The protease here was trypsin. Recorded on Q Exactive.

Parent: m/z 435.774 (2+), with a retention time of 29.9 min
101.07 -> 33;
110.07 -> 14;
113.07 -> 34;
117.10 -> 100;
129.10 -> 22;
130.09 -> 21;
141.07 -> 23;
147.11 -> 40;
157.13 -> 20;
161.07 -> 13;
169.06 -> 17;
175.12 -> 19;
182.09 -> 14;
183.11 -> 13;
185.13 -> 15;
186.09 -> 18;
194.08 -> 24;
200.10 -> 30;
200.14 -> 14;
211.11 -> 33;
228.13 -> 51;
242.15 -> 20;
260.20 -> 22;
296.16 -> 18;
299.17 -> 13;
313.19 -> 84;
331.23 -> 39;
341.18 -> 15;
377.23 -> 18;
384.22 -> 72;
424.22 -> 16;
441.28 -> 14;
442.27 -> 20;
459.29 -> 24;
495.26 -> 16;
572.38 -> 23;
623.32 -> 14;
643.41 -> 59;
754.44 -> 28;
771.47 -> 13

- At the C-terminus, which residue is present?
  Residue: lysine (K).

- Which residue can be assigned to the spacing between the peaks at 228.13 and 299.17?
  Gap: 71.04 | Match: alanine (A) | Residue mass: 71.04

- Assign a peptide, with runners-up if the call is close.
  * VQAIQAIK | 99%

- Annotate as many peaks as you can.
  internal QAI = 313.19, internal AIQA = 384.22, y(6) = 643.41, b(2) = 228.13, y(1) = 147.11, y(3) = 331.23, immonium Q = 101.07, b(2)-NH3 = 211.11, y(7)-NH3 = 754.44, y(4) = 459.29, y(5) = 572.38, y(2) = 260.20, y(1)-H2O = 129.10, y(1)-NH3 = 130.09, y(4)-NH3 = 442.27, a(2) = 200.14, y(4)-H2O = 441.28, y(7) = 771.47, b(3) = 299.17